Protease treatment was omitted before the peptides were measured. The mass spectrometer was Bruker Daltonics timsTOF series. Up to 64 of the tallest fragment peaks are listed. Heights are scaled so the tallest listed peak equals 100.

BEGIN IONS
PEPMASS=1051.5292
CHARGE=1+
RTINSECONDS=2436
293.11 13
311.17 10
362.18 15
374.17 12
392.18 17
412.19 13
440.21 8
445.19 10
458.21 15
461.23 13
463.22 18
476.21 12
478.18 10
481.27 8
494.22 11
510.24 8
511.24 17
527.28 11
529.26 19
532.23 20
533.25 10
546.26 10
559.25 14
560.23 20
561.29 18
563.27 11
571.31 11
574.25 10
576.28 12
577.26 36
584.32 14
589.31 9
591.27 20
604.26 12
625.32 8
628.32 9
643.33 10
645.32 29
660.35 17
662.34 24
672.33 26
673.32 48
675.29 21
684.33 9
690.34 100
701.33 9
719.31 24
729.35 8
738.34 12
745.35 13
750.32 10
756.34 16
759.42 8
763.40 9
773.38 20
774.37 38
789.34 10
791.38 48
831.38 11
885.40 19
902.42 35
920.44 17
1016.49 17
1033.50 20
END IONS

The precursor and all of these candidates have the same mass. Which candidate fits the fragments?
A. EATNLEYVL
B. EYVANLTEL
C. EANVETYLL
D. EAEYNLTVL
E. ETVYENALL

B fits best. Matches among the b and y ions: 2 for A, 11 for B, 1 for C, 1 for D and 1 for E.

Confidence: 99%
Ions assigned: b6 690.34, b6-NH3 673.32, b7 791.38, b7-NH3 774.37, b5 577.26, b8-H2O 902.42, b6-H2O 672.33, a6 662.34, p-H2O 1033.50, b7-H2O 773.38, b5-NH3 560.23, b4 463.22, b3 392.18, b8 920.44, y6 660.35, y3 362.18, b5-H2O 559.25, b2 293.11, y5-H2O 571.31, y6-NH3 643.33, b4-H2O 445.19, a7 763.40, y5 589.31, y7 759.42